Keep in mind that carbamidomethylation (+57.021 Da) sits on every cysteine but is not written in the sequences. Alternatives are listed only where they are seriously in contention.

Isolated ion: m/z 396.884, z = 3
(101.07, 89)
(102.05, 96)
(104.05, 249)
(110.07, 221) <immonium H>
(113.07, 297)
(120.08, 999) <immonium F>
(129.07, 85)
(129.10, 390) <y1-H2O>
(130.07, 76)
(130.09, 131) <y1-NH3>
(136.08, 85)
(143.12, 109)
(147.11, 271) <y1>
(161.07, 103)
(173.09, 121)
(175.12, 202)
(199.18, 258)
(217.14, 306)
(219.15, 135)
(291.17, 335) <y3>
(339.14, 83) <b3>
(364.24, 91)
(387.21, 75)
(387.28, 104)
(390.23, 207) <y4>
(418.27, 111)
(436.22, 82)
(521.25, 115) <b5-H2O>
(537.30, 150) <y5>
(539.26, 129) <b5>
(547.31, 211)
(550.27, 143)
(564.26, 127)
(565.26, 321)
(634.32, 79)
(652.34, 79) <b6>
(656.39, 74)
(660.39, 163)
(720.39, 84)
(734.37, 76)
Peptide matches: {"SNHVTLFVGSK": "very strong"}
PTMs: none
Chemical formula: C53H85N15O16
Bonds covered: 6 of 10
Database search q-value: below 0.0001
Protein match: Large ribosomal subunit protein uL22 (rplV, A0A3E4L2D6)
Protein positions: 119-129

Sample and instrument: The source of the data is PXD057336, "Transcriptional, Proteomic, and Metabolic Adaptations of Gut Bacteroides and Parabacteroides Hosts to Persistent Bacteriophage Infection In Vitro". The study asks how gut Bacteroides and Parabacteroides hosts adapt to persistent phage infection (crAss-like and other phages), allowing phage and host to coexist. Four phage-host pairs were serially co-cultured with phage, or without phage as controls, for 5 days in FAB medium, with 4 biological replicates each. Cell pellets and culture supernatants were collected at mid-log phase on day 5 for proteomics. Digest: trypsin. The instrument in this experiment was Orbitrap Exploris 480; ions were fragmented by HCD.